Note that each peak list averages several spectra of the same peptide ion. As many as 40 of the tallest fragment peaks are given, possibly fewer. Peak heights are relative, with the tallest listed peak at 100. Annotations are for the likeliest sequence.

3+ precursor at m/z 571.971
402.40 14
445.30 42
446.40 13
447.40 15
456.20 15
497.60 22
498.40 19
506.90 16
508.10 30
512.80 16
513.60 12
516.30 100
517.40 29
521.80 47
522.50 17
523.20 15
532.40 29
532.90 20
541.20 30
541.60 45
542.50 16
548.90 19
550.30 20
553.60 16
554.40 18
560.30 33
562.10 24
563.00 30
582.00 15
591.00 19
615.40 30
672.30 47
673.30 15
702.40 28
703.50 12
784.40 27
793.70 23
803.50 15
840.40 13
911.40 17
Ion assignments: 445.30 = y4; 516.30 = y5 +A; 615.40 = y6 +V; 702.40 = y7 +S; 803.50 = y8 +T; 402.40 = y8++; 521.80 = y11++ +PAA; 672.30 = b6; 840.40 = b8 +PA; 911.40 = b9 +A; 456.20 = b9++; 506.90 = b10++ +T; 550.30 = b11++ +S; 784.40 = b16++; 447.40 = b9-H2O++; 446.40 = y4 iso1; 517.40 = y5 iso1; 673.30 = b6 iso1; 703.50 = y7 iso1
Sequence: ASQNRDPAATSVAAARK
Probability correct: 99%
Chemical formula: C69H120N26O25 | Matched intensity: 52% | Backbone bonds with an ion: 8 of 16 | Taxon: Homo sapiens | Order taken from the database: A1-D6, P7-A8, A14-R16

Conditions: The sample was taken from Homo sapiens. The data were collected using CID fragmentation. Fragment m/z values are accurate only to about 0.5.